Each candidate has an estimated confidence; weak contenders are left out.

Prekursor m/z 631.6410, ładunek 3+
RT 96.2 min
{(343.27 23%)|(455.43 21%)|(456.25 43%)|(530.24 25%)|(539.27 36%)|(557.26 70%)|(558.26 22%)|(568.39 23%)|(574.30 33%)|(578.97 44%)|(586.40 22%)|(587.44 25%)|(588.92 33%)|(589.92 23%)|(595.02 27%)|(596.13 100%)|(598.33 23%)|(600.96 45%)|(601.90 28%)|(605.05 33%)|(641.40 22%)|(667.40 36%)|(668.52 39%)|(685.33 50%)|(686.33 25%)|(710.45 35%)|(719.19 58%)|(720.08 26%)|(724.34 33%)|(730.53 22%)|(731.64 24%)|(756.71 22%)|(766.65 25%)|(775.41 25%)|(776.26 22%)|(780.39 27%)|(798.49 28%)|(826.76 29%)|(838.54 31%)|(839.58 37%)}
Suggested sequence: MSSHTETSSFLQTLTGR[Label:13C(6)15N(4)]
ID confidence: 0.90
Mods: a heavy SILAC label on R17
Monoisotopic mass: 1891.8973 Da
Precursor mass error: +2.0 ppm
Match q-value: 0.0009
Measured neutral mass: 1891.901 Da
Fragment assignments: y4 = 456.25; y5 = 557.26; y6 = 685.33; y7 = 798.49; y14 3+ = 530.24; b11 2+ = 605.05; b13 2+ = 719.19; b15 2+ = 826.76; y7-H2O = 780.39; y3 or y6 2+ = 343.27; y5 M+1 = 558.26; y6 M+1 = 686.33

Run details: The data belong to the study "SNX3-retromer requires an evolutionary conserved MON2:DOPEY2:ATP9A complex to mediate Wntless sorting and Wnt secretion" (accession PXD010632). The sample was obtained from Homo sapiens. The enzyme used for digestion was trypsin. Peptides were fragmented with CID and the spectra were recorded on LTQ Orbitrap Velos. Expect fragment mass errors of up to 0.5 m/z.